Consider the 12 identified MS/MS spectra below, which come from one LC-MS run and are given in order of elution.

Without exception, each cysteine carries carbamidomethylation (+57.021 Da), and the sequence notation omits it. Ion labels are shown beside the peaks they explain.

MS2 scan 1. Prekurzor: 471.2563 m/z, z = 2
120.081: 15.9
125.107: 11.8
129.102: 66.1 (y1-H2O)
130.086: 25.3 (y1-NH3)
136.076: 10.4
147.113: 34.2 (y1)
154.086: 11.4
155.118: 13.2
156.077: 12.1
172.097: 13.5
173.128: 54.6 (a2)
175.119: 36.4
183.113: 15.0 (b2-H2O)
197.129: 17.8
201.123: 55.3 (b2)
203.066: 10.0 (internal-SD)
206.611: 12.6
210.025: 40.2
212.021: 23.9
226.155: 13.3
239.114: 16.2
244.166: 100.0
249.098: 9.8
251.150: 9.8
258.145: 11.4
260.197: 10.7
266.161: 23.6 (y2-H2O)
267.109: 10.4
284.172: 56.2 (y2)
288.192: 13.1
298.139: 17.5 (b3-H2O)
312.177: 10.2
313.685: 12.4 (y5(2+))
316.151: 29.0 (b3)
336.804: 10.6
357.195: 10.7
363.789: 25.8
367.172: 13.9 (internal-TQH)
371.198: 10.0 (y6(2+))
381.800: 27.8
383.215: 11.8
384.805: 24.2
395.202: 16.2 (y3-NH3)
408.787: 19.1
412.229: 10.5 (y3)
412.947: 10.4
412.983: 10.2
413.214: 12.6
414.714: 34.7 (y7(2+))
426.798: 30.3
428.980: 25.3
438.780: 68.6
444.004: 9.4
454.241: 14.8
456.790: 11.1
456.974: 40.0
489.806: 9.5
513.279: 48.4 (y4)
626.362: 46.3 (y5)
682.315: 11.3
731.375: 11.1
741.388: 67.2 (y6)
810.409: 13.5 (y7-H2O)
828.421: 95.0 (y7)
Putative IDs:
1. LSDLTQHK - 99%

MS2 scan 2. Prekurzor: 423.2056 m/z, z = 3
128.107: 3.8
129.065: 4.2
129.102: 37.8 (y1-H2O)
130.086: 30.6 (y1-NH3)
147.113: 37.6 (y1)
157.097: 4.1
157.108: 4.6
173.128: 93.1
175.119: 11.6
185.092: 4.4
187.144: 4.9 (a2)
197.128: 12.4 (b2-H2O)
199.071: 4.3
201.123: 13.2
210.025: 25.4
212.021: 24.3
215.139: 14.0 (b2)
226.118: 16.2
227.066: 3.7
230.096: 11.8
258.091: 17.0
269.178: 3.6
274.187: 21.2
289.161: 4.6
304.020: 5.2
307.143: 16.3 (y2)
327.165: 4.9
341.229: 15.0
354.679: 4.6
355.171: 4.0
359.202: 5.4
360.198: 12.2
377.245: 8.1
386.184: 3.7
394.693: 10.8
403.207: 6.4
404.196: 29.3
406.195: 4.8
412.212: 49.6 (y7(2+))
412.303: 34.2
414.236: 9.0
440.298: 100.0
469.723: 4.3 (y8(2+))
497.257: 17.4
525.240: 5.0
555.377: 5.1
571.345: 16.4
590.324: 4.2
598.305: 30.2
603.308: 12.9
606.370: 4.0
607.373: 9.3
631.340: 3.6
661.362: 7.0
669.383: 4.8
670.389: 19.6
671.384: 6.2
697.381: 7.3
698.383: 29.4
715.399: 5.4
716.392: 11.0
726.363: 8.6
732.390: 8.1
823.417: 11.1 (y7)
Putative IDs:
1. ITDDGIQAFCK - 98%
Further peaks fit a co-eluting peptide: RLAVPCK (2+, m/z 422.25): b3 (341.229), y3 (404.196), b4 (440.298), b6 (697.381)

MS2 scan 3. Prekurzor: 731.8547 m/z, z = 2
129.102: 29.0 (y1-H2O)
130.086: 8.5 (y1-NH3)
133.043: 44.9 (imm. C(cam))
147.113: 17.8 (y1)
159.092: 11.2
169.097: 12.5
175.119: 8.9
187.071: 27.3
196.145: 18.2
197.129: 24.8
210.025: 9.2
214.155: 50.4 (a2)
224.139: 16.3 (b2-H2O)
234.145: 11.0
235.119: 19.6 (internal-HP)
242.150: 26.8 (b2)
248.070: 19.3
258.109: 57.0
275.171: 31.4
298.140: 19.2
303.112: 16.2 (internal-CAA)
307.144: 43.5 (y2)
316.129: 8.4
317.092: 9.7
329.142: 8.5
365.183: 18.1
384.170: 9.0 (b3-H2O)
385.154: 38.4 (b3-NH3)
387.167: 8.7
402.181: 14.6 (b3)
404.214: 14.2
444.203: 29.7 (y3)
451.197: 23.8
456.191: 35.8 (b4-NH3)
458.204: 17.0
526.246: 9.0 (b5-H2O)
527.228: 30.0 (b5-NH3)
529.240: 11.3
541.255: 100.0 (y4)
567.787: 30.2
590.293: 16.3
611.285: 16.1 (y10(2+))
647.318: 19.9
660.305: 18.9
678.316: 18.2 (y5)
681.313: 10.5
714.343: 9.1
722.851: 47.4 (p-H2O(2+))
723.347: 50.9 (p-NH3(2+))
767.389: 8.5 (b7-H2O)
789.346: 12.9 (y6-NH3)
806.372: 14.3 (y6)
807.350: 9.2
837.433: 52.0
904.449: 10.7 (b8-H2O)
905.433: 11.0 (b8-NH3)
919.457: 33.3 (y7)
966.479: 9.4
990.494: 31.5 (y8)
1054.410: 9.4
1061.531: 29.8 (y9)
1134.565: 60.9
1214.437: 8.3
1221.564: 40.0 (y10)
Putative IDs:
1. QLCAALQHPHCK - 99%

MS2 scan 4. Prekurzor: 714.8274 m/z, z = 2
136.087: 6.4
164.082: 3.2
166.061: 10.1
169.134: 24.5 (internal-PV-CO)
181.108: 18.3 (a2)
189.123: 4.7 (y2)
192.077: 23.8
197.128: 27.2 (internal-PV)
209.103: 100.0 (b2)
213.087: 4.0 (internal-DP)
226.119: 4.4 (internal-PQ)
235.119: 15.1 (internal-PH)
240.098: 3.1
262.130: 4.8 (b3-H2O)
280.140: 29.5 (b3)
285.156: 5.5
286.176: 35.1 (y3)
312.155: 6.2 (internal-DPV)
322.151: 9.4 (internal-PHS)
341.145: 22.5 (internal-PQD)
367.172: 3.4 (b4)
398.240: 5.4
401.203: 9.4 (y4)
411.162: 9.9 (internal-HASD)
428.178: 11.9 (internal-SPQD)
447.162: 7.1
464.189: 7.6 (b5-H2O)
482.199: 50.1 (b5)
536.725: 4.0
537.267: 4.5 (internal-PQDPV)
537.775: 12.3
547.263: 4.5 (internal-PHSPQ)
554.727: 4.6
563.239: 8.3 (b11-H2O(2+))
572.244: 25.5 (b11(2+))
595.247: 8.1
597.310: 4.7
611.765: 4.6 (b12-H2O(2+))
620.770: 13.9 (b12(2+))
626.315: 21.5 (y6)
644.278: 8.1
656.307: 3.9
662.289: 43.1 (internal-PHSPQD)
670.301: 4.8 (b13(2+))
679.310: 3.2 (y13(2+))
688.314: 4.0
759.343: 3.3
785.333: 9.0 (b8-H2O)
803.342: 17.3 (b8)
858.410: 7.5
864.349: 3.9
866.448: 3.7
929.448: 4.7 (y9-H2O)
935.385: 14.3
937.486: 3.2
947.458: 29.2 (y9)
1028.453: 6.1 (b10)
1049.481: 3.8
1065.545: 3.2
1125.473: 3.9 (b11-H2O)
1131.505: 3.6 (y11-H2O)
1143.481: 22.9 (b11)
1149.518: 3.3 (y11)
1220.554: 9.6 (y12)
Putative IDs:
1. AHASDPHSPQDPVA - 99%

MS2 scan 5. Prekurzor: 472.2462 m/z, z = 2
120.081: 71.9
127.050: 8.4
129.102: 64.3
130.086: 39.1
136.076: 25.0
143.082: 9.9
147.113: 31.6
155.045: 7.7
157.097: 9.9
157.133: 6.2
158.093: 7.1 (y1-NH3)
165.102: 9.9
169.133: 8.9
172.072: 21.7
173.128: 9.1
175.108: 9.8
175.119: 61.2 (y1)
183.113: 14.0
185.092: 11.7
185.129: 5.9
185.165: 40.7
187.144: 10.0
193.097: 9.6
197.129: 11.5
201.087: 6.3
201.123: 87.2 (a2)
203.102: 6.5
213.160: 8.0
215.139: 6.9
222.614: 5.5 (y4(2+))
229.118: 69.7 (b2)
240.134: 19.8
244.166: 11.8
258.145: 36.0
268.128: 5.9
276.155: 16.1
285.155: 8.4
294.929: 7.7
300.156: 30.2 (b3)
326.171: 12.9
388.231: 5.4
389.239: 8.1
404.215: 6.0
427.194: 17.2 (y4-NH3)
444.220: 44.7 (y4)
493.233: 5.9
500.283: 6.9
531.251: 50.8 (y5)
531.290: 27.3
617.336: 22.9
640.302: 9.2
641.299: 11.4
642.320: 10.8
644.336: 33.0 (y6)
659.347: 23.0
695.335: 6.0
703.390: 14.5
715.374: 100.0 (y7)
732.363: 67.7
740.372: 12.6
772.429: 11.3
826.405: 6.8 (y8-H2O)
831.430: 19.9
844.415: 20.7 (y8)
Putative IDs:
1. VEALSPGDR - 99%

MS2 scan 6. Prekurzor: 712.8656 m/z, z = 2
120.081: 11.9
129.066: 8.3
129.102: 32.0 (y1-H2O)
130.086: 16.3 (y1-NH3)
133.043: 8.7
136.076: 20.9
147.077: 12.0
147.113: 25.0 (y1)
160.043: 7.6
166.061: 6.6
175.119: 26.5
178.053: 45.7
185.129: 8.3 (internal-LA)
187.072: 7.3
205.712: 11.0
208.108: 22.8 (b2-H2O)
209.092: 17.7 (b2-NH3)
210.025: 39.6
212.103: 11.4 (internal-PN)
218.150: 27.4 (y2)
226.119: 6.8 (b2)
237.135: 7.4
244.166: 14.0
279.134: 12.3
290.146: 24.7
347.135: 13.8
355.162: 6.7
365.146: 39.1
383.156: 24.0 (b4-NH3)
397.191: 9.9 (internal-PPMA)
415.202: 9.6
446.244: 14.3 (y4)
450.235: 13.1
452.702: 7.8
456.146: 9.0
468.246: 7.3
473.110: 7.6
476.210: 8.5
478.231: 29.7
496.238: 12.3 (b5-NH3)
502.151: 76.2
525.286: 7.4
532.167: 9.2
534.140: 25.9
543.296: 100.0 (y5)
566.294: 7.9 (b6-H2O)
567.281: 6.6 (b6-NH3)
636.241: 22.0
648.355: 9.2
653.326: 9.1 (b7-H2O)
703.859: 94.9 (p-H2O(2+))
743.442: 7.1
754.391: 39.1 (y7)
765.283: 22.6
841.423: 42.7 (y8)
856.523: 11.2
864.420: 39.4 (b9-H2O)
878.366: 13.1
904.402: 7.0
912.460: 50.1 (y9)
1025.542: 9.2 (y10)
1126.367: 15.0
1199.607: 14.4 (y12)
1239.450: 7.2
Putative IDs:
1. QPSSLASPNPPMAK - 99%

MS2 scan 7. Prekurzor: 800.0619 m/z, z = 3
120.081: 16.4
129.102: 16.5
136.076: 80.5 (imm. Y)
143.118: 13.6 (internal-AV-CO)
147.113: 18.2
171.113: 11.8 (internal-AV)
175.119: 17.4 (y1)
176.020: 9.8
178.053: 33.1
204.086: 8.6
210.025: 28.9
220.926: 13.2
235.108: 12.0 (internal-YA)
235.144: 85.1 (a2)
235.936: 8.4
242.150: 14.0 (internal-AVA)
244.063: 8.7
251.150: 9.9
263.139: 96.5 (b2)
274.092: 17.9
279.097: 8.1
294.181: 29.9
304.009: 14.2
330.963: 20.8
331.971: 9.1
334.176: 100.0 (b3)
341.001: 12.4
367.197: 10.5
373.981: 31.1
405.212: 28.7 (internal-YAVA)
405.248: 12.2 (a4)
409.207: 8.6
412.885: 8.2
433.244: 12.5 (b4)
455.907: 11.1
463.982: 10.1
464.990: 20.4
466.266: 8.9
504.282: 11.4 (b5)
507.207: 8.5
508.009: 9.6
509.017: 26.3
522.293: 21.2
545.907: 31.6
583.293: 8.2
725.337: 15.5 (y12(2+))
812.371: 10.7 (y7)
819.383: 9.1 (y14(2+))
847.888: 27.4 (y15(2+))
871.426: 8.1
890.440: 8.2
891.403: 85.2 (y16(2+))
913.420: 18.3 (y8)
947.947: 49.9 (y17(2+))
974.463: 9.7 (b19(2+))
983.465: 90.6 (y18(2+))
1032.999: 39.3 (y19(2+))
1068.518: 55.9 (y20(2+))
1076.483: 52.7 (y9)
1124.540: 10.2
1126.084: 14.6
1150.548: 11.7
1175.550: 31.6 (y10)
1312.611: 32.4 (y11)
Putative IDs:
1. VYAVAISGSTHHVYTCGSGYIR - 99%

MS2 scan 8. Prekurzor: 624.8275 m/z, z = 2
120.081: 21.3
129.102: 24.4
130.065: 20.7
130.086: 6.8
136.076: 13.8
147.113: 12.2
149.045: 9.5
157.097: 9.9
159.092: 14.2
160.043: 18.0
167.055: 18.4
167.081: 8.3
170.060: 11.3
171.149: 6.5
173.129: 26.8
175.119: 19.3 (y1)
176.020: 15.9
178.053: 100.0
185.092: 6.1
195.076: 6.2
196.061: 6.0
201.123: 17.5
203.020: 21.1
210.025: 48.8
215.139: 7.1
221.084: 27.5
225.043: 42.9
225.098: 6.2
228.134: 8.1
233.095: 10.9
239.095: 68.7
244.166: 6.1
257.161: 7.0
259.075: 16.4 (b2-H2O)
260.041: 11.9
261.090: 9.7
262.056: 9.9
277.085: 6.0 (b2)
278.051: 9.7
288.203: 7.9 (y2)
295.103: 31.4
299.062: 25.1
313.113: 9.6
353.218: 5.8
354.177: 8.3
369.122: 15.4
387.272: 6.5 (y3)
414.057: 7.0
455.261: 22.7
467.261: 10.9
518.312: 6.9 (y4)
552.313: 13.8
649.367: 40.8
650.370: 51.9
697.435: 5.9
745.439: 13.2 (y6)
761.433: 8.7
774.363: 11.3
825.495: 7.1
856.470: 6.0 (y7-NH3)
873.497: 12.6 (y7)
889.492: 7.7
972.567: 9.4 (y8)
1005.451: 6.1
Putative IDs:
1. EM[Oxidation]VQNLMVLR - 90%

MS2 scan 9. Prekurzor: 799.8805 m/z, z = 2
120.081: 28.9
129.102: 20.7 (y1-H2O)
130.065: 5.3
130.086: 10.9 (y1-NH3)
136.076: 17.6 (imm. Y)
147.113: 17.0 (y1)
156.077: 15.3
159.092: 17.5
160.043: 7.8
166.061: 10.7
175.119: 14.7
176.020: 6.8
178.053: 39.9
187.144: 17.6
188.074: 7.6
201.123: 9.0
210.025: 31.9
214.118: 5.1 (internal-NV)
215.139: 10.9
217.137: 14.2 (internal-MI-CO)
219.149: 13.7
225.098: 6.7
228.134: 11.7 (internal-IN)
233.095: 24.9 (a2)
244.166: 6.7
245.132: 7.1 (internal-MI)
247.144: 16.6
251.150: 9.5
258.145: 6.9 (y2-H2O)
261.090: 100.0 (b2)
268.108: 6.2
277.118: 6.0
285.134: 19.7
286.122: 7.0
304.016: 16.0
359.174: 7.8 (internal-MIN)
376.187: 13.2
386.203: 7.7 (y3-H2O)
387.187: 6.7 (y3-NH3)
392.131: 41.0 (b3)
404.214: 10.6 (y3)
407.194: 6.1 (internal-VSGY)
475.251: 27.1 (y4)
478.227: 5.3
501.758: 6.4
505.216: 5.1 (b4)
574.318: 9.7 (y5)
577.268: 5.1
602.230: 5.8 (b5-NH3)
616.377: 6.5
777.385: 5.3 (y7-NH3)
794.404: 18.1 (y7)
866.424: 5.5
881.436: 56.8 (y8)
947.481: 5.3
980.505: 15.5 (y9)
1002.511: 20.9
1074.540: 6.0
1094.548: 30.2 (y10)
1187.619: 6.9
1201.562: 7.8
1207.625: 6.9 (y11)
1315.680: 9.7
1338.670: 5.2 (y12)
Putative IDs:
1. MEMINVSGYVAQEK - 99%

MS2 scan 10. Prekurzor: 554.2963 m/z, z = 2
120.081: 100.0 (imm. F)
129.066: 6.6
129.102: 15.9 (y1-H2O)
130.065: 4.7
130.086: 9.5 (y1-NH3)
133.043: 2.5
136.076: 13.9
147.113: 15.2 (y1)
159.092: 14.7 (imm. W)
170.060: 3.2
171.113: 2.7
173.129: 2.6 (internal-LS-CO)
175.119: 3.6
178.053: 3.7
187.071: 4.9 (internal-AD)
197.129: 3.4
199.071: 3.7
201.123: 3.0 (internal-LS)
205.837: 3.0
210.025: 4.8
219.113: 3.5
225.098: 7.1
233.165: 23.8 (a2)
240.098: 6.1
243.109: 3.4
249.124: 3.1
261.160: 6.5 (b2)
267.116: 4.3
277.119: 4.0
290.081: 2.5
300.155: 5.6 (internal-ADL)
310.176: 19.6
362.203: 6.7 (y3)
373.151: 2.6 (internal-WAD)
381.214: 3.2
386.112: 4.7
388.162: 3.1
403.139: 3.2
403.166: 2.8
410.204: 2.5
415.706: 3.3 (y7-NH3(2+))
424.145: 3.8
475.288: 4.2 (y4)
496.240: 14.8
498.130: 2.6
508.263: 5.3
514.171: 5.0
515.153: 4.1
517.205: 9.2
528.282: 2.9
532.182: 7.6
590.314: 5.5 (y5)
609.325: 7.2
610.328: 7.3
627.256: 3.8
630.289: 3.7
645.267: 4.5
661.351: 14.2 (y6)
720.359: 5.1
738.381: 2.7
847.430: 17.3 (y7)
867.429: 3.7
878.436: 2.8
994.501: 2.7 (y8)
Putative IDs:
1. LFWADLSQK - 99%
Further peaks fit a co-eluting peptide: QNCELFEQLGEYK (3+, m/z 553.26): b2 (243.109), y2 (310.176), b3 (403.139), y4 (496.240), b4 (532.182), y5 (609.325), b5 (645.267)

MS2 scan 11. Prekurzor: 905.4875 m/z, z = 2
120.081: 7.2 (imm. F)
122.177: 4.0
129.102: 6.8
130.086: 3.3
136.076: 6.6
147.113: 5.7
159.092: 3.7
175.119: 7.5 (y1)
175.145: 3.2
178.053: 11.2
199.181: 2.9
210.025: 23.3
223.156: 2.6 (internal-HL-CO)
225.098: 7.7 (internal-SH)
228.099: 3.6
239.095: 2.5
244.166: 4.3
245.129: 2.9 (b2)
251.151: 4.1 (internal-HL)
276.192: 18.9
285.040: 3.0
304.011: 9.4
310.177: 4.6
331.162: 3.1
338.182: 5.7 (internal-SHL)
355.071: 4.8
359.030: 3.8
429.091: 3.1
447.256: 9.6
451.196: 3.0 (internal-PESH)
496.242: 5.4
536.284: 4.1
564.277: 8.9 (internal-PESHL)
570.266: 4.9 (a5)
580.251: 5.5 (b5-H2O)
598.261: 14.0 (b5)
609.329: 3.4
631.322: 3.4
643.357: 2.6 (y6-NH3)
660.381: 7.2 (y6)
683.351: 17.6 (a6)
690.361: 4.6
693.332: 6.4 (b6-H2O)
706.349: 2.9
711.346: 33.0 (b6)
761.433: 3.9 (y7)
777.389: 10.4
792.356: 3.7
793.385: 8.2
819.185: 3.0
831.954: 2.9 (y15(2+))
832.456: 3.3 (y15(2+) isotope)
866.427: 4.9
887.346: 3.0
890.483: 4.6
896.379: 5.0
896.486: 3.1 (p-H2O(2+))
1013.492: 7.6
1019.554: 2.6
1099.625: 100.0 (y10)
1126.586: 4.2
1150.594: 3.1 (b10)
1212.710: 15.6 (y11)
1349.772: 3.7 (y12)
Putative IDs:
1. FPESHLPIQTPGAFLR - 99%

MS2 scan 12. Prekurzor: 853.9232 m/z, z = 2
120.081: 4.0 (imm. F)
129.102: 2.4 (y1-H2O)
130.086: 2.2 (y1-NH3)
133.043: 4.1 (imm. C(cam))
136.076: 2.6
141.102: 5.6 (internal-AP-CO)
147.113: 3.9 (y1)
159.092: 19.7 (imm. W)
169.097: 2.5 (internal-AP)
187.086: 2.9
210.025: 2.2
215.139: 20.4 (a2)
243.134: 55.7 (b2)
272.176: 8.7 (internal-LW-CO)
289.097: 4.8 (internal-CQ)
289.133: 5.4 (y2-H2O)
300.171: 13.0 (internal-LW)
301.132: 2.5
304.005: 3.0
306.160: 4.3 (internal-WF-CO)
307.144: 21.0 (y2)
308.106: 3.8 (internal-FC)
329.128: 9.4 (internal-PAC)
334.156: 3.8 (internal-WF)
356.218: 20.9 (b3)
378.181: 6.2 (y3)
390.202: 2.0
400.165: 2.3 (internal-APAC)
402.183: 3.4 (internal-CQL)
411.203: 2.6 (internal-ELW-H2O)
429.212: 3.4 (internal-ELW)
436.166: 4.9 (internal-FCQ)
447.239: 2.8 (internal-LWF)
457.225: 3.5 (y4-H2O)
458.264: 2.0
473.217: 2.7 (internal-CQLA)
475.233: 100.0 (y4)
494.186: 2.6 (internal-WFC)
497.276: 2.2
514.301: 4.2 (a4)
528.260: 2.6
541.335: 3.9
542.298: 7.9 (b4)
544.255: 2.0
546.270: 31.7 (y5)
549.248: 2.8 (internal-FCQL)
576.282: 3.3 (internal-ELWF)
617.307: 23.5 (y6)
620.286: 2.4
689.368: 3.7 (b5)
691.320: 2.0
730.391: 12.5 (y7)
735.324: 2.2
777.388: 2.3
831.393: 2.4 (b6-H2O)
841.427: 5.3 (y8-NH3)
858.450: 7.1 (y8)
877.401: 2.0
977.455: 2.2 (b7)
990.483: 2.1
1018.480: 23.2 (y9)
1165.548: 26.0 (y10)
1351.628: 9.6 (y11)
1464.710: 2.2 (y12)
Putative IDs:
1. LELWFCQLAAPACK - 99%

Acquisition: The sample was prepared from Homo sapiens. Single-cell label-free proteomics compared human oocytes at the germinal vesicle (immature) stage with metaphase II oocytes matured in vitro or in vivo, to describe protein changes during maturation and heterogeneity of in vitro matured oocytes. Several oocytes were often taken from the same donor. The sample: material: oocyte (single cell); time: germinal vesicle stage; treatment: none (immature). Proteins were subjected to digestion with trypsin. Spectra were acquired by HCD fragmentation; the instrument was Q Exactive HF.